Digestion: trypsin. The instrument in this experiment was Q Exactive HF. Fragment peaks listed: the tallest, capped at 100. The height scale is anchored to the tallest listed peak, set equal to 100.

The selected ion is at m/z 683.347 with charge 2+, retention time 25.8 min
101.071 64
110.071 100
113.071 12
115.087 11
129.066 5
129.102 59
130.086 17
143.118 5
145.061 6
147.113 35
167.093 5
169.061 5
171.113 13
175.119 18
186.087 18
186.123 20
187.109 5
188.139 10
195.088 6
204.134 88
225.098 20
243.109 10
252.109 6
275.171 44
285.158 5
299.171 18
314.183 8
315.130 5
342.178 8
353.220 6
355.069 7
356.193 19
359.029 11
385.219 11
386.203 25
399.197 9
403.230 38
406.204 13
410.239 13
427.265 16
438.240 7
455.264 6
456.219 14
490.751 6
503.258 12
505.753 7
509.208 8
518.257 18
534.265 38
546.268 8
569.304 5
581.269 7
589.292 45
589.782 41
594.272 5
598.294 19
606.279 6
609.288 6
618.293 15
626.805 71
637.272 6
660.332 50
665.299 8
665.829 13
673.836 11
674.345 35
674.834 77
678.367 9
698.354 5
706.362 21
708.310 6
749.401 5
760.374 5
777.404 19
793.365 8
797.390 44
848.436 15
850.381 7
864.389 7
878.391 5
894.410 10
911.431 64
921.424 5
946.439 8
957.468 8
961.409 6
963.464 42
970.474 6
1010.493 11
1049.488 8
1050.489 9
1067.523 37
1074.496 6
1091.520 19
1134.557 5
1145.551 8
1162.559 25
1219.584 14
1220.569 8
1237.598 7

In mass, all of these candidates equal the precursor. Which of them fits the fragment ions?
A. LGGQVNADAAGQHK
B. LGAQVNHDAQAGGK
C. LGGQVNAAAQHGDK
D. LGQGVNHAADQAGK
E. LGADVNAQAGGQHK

Final answer: D, LGQGVNHAADQAGK.

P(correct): 99%
Explained peaks: 101.071 = imm Q | 110.071 = imm H | 129.066 = int. AG | 129.102 = y1-H2O | 130.086 = y1-NH3 | 143.118 = a2 | 147.113 = y1 | 171.113 = b2 | 186.087 = int. GQ | 186.123 = y2-H2O | 187.109 = y2-NH3 | 204.134 = y2 | 243.109 = int. GQG | 252.109 = int. NH | 275.171 = y3 | 285.158 = int. QGV | 299.171 = b3 | 315.130 = int. ADQ | 342.178 = int. GQGV | 356.193 = b4 | 385.219 = y4-H2O | 386.203 = y4-NH3 | 399.197 = y8++ | 403.230 = y4 | 427.265 = a5 | 455.264 = b5 | 456.219 = y9++ | 505.753 = y10++ | 518.257 = y5 | 534.265 = y11++ | 546.268 = b11++ | 569.304 = b6 | 589.292 = y6 | 589.782 = y12-NH3++ | 598.294 = y12++ | 618.293 = y13-NH3++ | 626.805 = y13++ | 660.332 = y7 | 674.345 = precursor-H2O++ | 674.834 = precursor-NH3++ | 678.367 = a7 | 706.362 = b7 | 749.401 = a8 | 760.374 = b8-NH3 | 777.404 = b8 | 797.390 = y8 | 848.436 = b9 | 894.410 = y9-NH3 | 911.431 = y9 | 946.439 = b10-NH3 | 963.464 = b10 | 1010.493 = y10 | 1050.489 = y11-NH3 | 1067.523 = y11 | 1074.496 = b11-NH3 | 1091.520 = b11 | 1134.557 = a12 | 1162.559 = b12 | 1219.584 = b13